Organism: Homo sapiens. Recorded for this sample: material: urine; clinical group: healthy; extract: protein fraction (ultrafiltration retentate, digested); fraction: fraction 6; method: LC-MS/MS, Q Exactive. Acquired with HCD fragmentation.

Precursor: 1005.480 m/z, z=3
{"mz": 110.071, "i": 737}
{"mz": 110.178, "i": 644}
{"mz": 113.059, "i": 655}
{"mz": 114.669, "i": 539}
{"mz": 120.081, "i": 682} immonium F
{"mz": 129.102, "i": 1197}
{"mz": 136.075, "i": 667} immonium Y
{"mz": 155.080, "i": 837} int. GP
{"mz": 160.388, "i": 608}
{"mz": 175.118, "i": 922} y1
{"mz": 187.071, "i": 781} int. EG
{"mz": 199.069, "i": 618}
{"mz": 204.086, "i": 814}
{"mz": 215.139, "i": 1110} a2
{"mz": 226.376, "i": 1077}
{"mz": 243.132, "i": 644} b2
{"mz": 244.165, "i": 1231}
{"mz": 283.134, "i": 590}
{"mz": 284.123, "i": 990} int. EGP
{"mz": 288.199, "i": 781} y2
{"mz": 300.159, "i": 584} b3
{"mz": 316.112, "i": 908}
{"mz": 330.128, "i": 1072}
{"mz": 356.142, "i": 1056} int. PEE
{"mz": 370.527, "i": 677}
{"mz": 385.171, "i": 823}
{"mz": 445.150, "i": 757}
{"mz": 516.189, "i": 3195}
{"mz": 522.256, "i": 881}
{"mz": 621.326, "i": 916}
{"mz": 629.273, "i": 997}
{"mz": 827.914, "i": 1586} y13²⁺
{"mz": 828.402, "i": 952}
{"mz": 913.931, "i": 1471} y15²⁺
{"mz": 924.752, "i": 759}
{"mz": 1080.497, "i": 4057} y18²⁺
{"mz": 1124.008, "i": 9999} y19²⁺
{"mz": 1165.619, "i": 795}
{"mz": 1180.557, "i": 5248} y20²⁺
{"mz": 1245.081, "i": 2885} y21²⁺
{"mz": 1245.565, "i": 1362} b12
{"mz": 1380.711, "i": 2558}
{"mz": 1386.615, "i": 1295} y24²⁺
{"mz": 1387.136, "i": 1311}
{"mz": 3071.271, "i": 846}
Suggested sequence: LEGPEEISGFEGDTVSLQC(+57.02)TYREELR - 0.90
Modifications: carbamidomethylation on C19; Chemical formula: C128H200N34O48S; Calculated monoisotopic mass: 3013.3975 Da; Share of listed intensity explained: 59%; Bond coverage: 11 of 25; Source protein: CMRF35-like molecule 9 (CD300LG, Q6UXG3); Location: 19-44; Taxon: Homo sapiens; Measured neutral mass: 3013.418 Da